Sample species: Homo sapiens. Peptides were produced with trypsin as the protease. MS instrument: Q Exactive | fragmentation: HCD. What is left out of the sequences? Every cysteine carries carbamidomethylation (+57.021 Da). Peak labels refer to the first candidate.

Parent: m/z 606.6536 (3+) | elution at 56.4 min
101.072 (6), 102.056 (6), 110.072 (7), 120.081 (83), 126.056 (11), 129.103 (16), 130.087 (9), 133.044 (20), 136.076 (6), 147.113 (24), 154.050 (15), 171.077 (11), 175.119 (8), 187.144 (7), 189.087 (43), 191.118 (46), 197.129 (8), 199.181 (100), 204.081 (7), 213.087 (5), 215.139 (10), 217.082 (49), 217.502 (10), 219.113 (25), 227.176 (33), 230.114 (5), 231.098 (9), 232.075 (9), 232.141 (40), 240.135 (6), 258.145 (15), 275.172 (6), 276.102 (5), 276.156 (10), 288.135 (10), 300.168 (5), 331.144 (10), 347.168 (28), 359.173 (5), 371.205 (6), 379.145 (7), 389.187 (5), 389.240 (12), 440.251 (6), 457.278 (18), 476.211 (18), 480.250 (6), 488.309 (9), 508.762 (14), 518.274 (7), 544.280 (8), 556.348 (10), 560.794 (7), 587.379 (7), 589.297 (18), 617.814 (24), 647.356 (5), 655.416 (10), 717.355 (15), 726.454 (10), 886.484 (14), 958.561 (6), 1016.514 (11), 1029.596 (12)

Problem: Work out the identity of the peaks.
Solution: y1 (147.113), y2 (276.156), y3 (389.240), y4 (488.309), y5 (587.379), y7 (958.561), y8 (1029.596), b2 (217.082), y1-18 (129.103), y1-17 (130.087), y2-18 (258.145), a2 (189.087), imm. Q (101.072), imm. E (102.056)

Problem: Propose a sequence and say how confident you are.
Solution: SELTETQAEK(+114.04)VVLEK
Probability correct: 0.99

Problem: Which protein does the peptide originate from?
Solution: Golgi-associated PDZ and coiled-coil motif-containing protein (GOPC, Q9HD26), residues 103 to 117.

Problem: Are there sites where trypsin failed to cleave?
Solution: It has none.

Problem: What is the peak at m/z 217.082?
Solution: The ion at m/z 217.082 is b2, corresponding to the first 2 residues (SE), charge 1+.